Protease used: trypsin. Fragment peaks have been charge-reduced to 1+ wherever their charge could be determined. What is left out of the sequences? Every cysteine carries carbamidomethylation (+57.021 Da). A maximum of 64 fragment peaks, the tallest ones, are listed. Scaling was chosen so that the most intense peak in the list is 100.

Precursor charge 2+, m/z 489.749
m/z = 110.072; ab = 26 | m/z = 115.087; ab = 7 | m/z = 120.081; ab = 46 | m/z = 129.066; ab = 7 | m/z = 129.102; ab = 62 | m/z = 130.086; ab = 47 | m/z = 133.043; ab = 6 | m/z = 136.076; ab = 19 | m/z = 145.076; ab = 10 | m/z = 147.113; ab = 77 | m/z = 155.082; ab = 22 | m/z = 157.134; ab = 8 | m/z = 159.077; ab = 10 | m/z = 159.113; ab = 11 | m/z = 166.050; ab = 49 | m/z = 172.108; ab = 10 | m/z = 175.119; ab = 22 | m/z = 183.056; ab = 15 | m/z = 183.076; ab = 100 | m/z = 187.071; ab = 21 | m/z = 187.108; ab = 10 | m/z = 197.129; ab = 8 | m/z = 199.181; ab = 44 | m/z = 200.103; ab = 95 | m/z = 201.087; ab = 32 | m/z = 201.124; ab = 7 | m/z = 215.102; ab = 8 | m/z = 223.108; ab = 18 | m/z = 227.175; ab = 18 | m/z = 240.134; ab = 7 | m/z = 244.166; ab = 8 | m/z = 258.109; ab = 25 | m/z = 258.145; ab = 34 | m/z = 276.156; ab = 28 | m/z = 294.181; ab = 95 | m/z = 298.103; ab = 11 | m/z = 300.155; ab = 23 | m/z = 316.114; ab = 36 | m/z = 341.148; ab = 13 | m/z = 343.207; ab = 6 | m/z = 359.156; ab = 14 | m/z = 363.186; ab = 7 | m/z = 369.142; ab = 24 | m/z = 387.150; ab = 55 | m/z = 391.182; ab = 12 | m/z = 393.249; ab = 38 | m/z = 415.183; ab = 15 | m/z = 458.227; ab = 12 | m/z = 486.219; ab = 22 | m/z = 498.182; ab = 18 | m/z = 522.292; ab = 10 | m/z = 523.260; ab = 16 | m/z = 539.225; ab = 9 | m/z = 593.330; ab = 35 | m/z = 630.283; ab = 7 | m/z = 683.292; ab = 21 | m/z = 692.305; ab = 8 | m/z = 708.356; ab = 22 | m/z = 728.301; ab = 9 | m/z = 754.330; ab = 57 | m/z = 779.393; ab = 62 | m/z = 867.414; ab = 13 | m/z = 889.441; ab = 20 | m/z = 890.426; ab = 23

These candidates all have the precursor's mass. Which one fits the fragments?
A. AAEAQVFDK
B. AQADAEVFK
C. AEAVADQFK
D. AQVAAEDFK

B, i.e. AQADAEVFK. Matched b and y ions stand at 1 for A, 8 for B, 3 for C and 4 for D.

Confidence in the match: 99%
Assignments: 120.081 -> F immonium; 129.102 -> y1-H2O; 130.086 -> y1-NH3; 147.113 -> y1; 159.077 -> internal AD-CO; 172.108 -> a2; 183.076 -> b2-NH3; 187.071 -> internal AD; 200.103 -> b2; 201.087 -> internal AE; 258.109 -> internal ADA; 294.181 -> y2; 298.103 -> internal DAE-H2O; 300.155 -> internal AEV; 316.114 -> internal DAE; 369.142 -> b4-NH3; 387.150 -> internal ADAE; 393.249 -> y3; 415.183 -> internal DAEV; 522.292 -> y4; 593.330 -> y5; 708.356 -> y6; 779.393 -> y7; 889.441 -> y8-H2O; 890.426 -> y8-NH3